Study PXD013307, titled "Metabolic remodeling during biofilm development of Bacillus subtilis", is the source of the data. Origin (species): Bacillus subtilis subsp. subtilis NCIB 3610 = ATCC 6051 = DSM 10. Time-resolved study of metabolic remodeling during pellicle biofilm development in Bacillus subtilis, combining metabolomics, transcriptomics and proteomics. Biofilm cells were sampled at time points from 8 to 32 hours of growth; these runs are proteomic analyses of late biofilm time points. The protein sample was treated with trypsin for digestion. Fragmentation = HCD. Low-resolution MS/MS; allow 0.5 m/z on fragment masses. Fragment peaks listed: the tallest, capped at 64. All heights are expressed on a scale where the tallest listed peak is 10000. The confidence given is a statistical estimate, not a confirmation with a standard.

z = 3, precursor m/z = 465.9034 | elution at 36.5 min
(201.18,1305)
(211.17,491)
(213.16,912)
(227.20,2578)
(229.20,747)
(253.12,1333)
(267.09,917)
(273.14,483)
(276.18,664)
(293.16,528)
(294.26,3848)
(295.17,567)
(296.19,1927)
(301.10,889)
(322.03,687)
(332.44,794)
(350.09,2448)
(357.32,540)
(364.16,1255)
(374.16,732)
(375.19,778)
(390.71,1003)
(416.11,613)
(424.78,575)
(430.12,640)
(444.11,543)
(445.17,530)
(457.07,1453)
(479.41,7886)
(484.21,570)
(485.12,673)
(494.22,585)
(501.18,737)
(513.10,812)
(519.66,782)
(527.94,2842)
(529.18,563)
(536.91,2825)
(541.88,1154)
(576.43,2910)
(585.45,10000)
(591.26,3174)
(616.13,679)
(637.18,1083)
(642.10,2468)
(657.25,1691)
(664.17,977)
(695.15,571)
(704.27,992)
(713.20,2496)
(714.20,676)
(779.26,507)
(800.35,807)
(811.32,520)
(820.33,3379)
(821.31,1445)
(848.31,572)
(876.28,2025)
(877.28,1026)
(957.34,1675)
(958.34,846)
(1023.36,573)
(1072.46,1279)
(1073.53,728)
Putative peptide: ILPDHYEAYFK (prob. 99%)
Mods: none
Chemical formula: C68H94N14O18
Calculated monoisotopic mass: 1394.6871 Da
Cleavages seen: 8 of 10
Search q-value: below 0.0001
Taxon: Bacillus subtilis
Residues whose order the peaks leave open: E7-A8, F10-K11
Peak labels:
ion	m/z
y9^2	585.45
y7^2	479.41
y2	294.26
y6	820.33
b5 or y9-18^2	576.43
y8^2	536.91
b2	227.20
y10^2	642.10
a3	296.19
y5	657.25
y7	957.34
y3	457.07
y6 13C	821.31
y8	1072.46
y9^3	390.71
y7 13C	958.34
y3^2	229.20
y8 13C	1073.53
y2-18	276.18